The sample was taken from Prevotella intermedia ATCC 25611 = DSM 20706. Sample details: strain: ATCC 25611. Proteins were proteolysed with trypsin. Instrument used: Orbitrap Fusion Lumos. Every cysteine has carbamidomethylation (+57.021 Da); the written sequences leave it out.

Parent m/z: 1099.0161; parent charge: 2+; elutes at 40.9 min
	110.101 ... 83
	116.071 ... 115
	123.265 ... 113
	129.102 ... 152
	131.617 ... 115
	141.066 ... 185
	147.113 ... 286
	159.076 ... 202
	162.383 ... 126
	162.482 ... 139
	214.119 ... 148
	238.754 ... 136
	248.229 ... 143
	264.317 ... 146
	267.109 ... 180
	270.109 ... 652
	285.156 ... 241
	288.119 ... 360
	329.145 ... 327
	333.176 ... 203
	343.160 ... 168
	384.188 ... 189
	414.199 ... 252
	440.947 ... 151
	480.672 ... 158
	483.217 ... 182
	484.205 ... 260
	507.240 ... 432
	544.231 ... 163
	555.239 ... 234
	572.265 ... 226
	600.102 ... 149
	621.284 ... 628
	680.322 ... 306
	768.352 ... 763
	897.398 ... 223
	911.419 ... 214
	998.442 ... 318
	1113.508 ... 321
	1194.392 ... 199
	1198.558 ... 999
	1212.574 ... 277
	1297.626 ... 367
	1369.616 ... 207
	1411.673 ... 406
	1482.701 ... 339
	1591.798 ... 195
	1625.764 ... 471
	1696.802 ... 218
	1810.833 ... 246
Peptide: ASEVNAE[Methyl]ANVVTTEFNSSDAK
Conf.: 0.90
Could also be: none found
Elemental formula: C91H145N25O38
Explained intensity: 71%
Cleavages seen: 16 of 20
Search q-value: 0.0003
Observed mass: 2196.018 Da
Labelled peaks: 1198.558 y11+; 768.352 y7+; 270.109 b3-H2O+; 621.284 y6+; 1625.764 y15+; 507.240 y5+; 1411.673 y13+; 1297.626 y12+; 288.119 b3+; 1482.701 y14+; 329.145 int. NAE[Methyl]; 998.442 y9+; 147.113 y1+; 484.205 b5-NH3+; 414.199 int. EVNA; 1810.833 y17+; 285.156 int. VNA; 555.239 b6-NH3+; 572.265 b6+; 897.398 y8+; 1696.802 y16+; 333.176 y3+; 159.076 b2+; 141.066 b2-H2O+; 483.217 b5-H2O+; 343.160 int. EVN; 129.102 y1-H2O+; 214.119 int. VN